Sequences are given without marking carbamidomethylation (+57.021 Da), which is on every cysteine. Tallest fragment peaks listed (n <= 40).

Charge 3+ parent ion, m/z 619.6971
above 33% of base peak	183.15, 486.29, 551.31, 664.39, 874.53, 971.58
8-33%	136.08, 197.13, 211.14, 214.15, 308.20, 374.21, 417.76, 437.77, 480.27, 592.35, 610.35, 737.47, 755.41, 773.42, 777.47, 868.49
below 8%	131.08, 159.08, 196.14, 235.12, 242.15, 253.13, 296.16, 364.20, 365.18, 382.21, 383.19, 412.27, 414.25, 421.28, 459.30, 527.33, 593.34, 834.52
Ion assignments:
| m/z | ion |
|---|---|
| 253.13 | y2 +PH |
| 480.27 | y4 +AR |
| 551.31 | y5 +A |
| 664.39 | y6 +L |
| 777.47 | y7 +I |
| 874.53 | y8 +P |
| 437.77 | y8++ |
| 971.58 | y9 +P |
| 486.29 | y9++ |
| 242.15 | b2 +QI |
| 610.35 | b6 |
| 773.42 | b7 +Y |
| 235.12 | y2-H2O |
| 296.16 | b3-NH3 |
| 382.21 | b4-H2O |
| 383.19 | b4-NH3 |
| 592.35 | b6-H2O |
| 755.41 | b7-H2O |
| 868.49 | b8-H2O |
| 214.15 | a2 |
| 131.08 | internal AS-CO |
| 159.08 | internal AS |
| 183.15 | internal PI-CO |
| 211.14 | internal PI |
| 308.20 | internal LPP |
| 374.21 | internal PIY |
| 412.27 | internal LAAR |
| 421.28 | internal LPPI |
| 136.08 | imm(Y) |
Top candidate: QIASPIYLPPILAARPH (firm, 99%)
PTMs: none; Formula: C88H141N23O21; Explained intensity: 86%; Cleavages seen: 10 of 16; Measured neutral mass: 1856.069 Da; Order not shown by the fragments: Q1-I2, A3-I6, A14-R15, P16-H17

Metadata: The sample was obtained from Homo sapiens. Peptide fragmentation: HCD.